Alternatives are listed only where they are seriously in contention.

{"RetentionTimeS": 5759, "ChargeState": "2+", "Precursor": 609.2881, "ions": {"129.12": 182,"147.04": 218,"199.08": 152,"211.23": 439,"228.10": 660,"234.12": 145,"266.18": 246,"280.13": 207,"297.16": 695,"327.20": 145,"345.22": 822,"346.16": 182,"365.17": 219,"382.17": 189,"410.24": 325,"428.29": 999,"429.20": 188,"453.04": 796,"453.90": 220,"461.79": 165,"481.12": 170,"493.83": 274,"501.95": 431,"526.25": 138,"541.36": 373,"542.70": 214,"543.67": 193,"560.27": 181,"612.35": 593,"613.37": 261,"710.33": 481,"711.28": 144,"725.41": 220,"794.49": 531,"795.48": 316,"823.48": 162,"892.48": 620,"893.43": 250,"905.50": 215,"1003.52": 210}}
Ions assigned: y1 (147.04); y3 (345.22); y4 (526.25); y6 (710.33); y7 (823.48); b2 (228.10); y1-H2O (129.12); y3-H2O (327.20); y4-H3PO4 (428.29); y5-H3PO4 (541.36); y6-H3PO4 (612.35); y7-H3PO4 (725.41); y8-H3PO4 (892.48); b2-NH3 (211.23); b3-H3PO4 (297.16); b4-H3PO4 (410.24); b5-H3PO4 (481.12); y4-H3PO4 isotope (429.20); y6-H3PO4 isotope (613.37); y6 isotope (711.28); y8-H3PO4 isotope (893.43)
ID: VQS[Phospho]IAIT[Phospho]PTK
Conf.: high, 98%
Modified residues: phosphorylation on S3 and phosphorylation on T7 | Formula: C47H86N12O21P2 | Monoisotopic mass: 1216.5506 Da | Intensity explained: 61% | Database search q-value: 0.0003 | Organism: Saccharomyces cerevisiae | Neutral mass: 1216.562 Da | Stretches of unproven order: V1-Q2, A5-I6, P8-T9

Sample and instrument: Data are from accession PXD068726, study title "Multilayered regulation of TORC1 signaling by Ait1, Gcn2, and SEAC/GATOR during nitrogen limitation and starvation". The sample is from Saccharomyces cerevisiae. Digestion protease: trypsin. Which instrument? Orbitrap Fusion Lumos. Fragment tolerance: 0.5 m/z.